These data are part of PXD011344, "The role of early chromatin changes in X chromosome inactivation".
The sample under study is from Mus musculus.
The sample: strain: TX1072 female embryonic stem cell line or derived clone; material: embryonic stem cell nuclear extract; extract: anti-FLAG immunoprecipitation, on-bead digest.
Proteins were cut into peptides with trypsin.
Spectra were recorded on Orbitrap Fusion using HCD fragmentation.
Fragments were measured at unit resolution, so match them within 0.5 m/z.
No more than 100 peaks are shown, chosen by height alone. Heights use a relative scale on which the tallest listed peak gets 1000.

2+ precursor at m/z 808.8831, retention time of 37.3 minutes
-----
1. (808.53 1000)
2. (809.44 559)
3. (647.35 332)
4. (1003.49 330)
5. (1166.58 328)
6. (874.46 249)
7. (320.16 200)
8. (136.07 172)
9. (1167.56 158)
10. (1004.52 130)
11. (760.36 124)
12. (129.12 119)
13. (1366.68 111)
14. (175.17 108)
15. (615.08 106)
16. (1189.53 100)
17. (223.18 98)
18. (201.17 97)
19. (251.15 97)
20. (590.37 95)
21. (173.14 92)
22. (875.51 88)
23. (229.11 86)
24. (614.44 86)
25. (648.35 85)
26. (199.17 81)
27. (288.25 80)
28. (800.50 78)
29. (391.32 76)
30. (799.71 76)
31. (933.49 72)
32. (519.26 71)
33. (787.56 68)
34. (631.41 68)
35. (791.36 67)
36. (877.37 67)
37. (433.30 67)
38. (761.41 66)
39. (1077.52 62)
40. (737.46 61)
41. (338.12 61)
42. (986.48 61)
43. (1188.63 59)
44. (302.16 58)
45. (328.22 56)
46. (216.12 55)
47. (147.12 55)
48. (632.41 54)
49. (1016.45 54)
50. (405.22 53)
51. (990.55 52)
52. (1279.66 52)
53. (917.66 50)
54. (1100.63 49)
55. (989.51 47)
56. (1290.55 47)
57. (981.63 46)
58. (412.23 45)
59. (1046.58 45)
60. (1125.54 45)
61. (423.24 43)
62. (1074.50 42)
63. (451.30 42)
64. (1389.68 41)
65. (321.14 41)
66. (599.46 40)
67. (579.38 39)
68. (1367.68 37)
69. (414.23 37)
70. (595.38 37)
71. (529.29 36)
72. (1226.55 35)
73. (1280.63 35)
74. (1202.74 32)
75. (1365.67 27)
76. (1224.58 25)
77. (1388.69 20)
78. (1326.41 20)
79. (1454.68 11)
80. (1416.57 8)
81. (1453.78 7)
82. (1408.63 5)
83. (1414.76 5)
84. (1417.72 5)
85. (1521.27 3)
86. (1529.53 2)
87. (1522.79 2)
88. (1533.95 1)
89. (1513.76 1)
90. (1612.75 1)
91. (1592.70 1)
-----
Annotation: 175.17 = y1 +R, 391.32 = y3 +SE, 519.26 = y4 +Q, 590.37 = y5 +A, 647.35 = y6 +G, 760.36 = y7 +L, 874.46 = y8 +N, 1003.49 = y9 +E, 1166.58 = y10 +Y, 1279.66 = y11 +L, 1366.68 = y12 +S, 1453.78 = y13 +S, 251.15 = b2 +YS, 338.12 = b3 +S, 451.30 = b4 +L, 614.44 = b5 +Y, 1226.55 = b11, 986.48 = y9-NH3, 320.16 = b3-H2O, 433.30 = b4-H2O, 223.18 = a2, 423.24 = a4, 648.35 = y6 iso1, 761.41 = y7 iso1, 875.51 = y8 iso1, 1004.52 = y9 iso1, 1167.56 = y10 iso1, 1280.63 = y11 iso1, 1367.68 = y12 iso1
Proposed sequence: YSSLYENLGAQSER
Assignment confidence: almost certain, 99%
Modified residues: none
Chemical formula: C69H105N19O26
Calculated monoisotopic mass: 1615.7478 Da
Precursor mass error: +2.4 ppm
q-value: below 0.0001
From protein: Centrosome-associated protein ALMS1 (Alms1, Q8K4E0)
Position in protein: 340-353
Neutral mass: 1615.752 Da
Order not shown by the fragments: S12-E13